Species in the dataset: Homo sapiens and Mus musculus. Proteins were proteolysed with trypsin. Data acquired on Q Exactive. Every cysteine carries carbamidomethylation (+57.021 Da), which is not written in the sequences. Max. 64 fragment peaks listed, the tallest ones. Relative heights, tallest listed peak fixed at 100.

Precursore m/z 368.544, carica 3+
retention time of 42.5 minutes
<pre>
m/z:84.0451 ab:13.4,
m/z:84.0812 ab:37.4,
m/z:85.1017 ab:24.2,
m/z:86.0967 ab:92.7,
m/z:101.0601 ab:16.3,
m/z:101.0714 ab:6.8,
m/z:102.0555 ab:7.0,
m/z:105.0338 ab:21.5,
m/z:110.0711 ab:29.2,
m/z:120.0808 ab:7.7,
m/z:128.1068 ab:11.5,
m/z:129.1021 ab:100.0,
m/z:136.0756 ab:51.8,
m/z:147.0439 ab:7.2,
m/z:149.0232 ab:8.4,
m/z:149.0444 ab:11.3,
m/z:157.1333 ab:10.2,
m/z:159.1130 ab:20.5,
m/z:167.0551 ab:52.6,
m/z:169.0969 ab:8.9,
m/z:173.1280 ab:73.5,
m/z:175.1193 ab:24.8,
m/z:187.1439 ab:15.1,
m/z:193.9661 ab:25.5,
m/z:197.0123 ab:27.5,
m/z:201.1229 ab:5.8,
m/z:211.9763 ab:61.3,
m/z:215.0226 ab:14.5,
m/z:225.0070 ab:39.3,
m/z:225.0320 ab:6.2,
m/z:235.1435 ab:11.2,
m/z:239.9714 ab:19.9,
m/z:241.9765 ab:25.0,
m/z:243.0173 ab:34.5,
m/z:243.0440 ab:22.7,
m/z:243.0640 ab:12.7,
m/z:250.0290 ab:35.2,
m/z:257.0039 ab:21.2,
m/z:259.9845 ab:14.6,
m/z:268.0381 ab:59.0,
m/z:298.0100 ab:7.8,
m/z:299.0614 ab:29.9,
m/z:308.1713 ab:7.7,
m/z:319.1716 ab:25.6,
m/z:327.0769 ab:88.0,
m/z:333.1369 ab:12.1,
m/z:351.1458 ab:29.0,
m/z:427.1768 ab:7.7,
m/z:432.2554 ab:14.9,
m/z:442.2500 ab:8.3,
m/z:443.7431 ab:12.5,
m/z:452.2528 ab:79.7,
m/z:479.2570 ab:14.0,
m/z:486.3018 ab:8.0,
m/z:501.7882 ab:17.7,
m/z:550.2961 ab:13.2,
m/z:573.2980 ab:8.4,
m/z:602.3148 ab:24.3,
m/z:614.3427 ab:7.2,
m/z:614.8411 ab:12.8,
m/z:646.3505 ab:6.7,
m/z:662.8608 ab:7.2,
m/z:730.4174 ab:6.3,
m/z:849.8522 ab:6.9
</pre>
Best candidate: TVTRDVIGSR (prob. 0.99)
Modifications: none
Bond coverage: 7 of 9
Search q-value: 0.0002
Protein match: Small ribosomal subunit protein uS9m (MRPS9, P82933)
Peak labels:
<pre>
m/z:84.0451 ab:13.4 ion:unknown,
m/z:84.0812 ab:37.4 ion:unknown,
m/z:85.1017 ab:24.2 ion:unknown,
m/z:86.0967 ab:92.7 ion:imm(L/I),
m/z:101.0601 ab:16.3 ion:unknown,
m/z:101.0714 ab:6.8 ion:unknown,
m/z:102.0555 ab:7.0 ion:unknown,
m/z:105.0338 ab:21.5 ion:unknown,
m/z:110.0711 ab:29.2 ion:unknown,
m/z:120.0808 ab:7.7 ion:unknown,
m/z:128.1068 ab:11.5 ion:unknown,
m/z:129.1021 ab:100.0 ion:unknown,
m/z:136.0756 ab:51.8 ion:unknown,
m/z:147.0439 ab:7.2 ion:unknown,
m/z:149.0232 ab:8.4 ion:unknown,
m/z:149.0444 ab:11.3 ion:unknown,
m/z:157.1333 ab:10.2 ion:unknown,
m/z:159.1130 ab:20.5 ion:unknown,
m/z:167.0551 ab:52.6 ion:unknown,
m/z:169.0969 ab:8.9 ion:unknown,
m/z:173.1280 ab:73.5 ion:a2,
m/z:175.1193 ab:24.8 ion:y1,
m/z:187.1439 ab:15.1 ion:unknown,
m/z:193.9661 ab:25.5 ion:unknown,
m/z:197.0123 ab:27.5 ion:unknown,
m/z:201.1229 ab:5.8 ion:b2,
m/z:211.9763 ab:61.3 ion:unknown,
m/z:215.0226 ab:14.5 ion:unknown,
m/z:225.0070 ab:39.3 ion:unknown,
m/z:225.0320 ab:6.2 ion:unknown,
m/z:235.1435 ab:11.2 ion:unknown,
m/z:239.9714 ab:19.9 ion:unknown,
m/z:241.9765 ab:25.0 ion:unknown,
m/z:243.0173 ab:34.5 ion:unknown,
m/z:243.0440 ab:22.7 ion:unknown,
m/z:243.0640 ab:12.7 ion:unknown,
m/z:250.0290 ab:35.2 ion:unknown,
m/z:257.0039 ab:21.2 ion:unknown,
m/z:259.9845 ab:14.6 ion:unknown,
m/z:268.0381 ab:59.0 ion:unknown,
m/z:298.0100 ab:7.8 ion:unknown,
m/z:299.0614 ab:29.9 ion:unknown,
m/z:308.1713 ab:7.7 ion:unknown,
m/z:319.1716 ab:25.6 ion:y3,
m/z:327.0769 ab:88.0 ion:unknown,
m/z:333.1369 ab:12.1 ion:unknown,
m/z:351.1458 ab:29.0 ion:unknown,
m/z:427.1768 ab:7.7 ion:unknown,
m/z:432.2554 ab:14.9 ion:y4,
m/z:442.2500 ab:8.3 ion:unknown,
m/z:443.7431 ab:12.5 ion:y8-NH3(2+),
m/z:452.2528 ab:79.7 ion:y8(2+),
m/z:479.2570 ab:14.0 ion:unknown,
m/z:486.3018 ab:8.0 ion:unknown,
m/z:501.7882 ab:17.7 ion:y9(2+),
m/z:550.2961 ab:13.2 ion:unknown,
m/z:573.2980 ab:8.4 ion:b5,
m/z:602.3148 ab:24.3 ion:unknown,
m/z:614.3427 ab:7.2 ion:unknown,
m/z:614.8411 ab:12.8 ion:unknown,
m/z:646.3505 ab:6.7 ion:y6,
m/z:662.8608 ab:7.2 ion:unknown,
m/z:730.4174 ab:6.3 ion:unknown,
m/z:849.8522 ab:6.9 ion:unknown
</pre>